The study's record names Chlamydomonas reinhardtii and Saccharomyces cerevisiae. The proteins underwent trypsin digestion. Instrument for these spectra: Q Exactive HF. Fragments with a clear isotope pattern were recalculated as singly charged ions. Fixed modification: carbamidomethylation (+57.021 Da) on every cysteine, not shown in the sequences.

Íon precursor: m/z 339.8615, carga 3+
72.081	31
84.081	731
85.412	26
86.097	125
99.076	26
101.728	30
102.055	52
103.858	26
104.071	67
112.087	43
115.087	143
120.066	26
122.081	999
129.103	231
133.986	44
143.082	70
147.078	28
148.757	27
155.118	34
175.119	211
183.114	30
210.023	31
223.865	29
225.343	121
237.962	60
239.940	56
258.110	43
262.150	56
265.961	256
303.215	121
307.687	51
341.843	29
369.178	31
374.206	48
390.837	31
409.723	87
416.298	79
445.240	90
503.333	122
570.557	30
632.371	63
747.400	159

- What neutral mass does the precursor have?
  1016.563 Da, found by subtracting 1.00728 from the m/z and multiplying the difference by 3.

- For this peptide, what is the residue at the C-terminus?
  R = arginine.

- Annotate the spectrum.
  175.119 y1; 303.215 y2; 416.298 y3; 503.333 y4; 632.371 y5; 747.400 y6; 374.206 y6²⁺; 409.723 y7²⁺; 445.240 y8²⁺; 307.687 y5-H2O²⁺; 183.114 b2-NH3; 369.178 b4-NH3; 258.110 int. AAD; 84.081 immonium K-NH3; 86.097 immonium L/I; 102.055 immonium E; 112.087 immonium R-NH3

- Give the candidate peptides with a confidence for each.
  KAADESLKR
Match probability: 99%
Alternative assignments: none

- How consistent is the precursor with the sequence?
  Calculation gives m/z 339.8611, hence an error of +1.2 ppm.

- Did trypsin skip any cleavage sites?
  2 missed, following K1 and K8.

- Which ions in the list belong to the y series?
  y1, y2, y3, y4, y5, y6, y7 and y8.